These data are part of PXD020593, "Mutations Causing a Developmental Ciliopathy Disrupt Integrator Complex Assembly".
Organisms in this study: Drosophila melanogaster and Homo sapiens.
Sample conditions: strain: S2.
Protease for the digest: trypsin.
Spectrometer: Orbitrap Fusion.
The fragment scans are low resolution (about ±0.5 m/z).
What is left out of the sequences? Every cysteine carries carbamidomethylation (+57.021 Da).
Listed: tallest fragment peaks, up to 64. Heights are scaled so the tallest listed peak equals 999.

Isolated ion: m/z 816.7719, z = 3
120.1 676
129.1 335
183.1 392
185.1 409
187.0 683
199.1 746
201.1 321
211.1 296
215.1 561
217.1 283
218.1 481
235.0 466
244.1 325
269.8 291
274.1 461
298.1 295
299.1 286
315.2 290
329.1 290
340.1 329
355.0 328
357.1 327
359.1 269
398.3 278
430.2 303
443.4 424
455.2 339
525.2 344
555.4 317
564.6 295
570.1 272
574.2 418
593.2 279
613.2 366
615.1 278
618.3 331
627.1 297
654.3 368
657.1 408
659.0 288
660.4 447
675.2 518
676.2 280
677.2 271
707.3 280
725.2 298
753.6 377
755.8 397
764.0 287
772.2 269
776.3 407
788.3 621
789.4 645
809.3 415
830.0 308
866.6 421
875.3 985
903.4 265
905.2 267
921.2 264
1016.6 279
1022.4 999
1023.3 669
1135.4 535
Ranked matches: {"IIQSFAEPIENALFSITDQIAK": "secure, 99%"}
Mods: none; Error: -0.4 ppm; Matched intensity: 35%; Neutral mass: 2447.294 Da
Assignments: 120.1 = immonium F, 199.1 = a2, 218.1 = y2, 355.0 = b3, 574.2 = y5, 657.1 = b12++, 675.2 = y6, 676.2 = y6 isotope, 725.2 = y13++, 772.2 = b7-NH3, 788.3 = y7, 789.4 = b7, 875.3 = y8, 1022.4 = y9, 1023.3 = y9 isotope, 1135.4 = y10